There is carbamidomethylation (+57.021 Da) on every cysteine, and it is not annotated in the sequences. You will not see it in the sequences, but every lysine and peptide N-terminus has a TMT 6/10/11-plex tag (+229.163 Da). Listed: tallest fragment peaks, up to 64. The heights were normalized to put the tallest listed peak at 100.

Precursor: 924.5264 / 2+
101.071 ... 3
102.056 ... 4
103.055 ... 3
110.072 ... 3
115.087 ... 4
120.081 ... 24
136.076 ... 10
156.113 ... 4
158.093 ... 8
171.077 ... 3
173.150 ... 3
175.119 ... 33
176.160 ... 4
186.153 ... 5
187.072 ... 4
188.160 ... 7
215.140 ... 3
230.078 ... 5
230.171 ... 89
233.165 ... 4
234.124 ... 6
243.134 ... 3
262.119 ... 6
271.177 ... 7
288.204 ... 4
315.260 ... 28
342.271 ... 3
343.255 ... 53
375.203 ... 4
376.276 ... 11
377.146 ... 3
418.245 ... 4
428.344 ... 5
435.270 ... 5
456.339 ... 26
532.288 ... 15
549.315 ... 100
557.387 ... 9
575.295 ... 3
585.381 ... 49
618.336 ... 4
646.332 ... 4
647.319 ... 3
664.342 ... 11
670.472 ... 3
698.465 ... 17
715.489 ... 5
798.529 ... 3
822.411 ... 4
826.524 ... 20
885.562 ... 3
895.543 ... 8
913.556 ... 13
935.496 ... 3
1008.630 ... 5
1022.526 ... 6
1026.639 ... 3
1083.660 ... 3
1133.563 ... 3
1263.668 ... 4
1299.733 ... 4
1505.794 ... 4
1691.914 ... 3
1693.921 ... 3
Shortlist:
1. LLELQSIGTN[+0.9840]NFLR	0.99
Modified residues: deamidation on N10
Elemental formula: C80[13C]4H139N20[15N]O25
Mass error: +1.5 ppm
Organism: Mus musculus
Precursor neutral mass: 1847.038 Da
Stretches of unproven order: none
Peaks accounted for:
y4	549.315
intact tag	230.171
b1	343.255
b3	585.381
y1	175.119
a1	315.260
b2	456.339
imm F	120.081
b5	826.524
b4	698.465
y4-NH3	532.288
b6	913.556
y5	664.342
a3	557.387
b6-H2O	895.543
y1-NH3	158.093
y2-NH3	271.177
internal NF	262.119
internal NF-CO	234.124
y9	1022.526
a2	428.344
internal N[+0.9840]N	230.078
b7-H2O	1008.630
y3	435.270
y2	288.204
y11	1263.668
y7	822.411
y3-NH3	418.245
y13	1505.794
internal NFL	375.203
b10	1299.733
imm E	102.056
b8	1083.660
a5	798.529
imm Q	101.071
a4	670.472
y5-NH3	647.319
internal LE	243.134
internal LE-CO	215.140
y8	935.496
b7	1026.639
a6	885.562
y10-NH3	1133.563
internal N[+0.9840]NF	377.146

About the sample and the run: Species: Mus musculus. Recorded for this sample: strain: C57BL/6 background; material: tibialis anterior muscle; health: mixed: healthy and Duchenne muscular dystrophy models; time: 80 weeks of age; multiplexed genotypes: wild type, mdx, mdx52 (3 mice each); fraction: IEF fraction 22. Digestion: trypsin. Instrument = Q Exactive; fragmentation = HCD.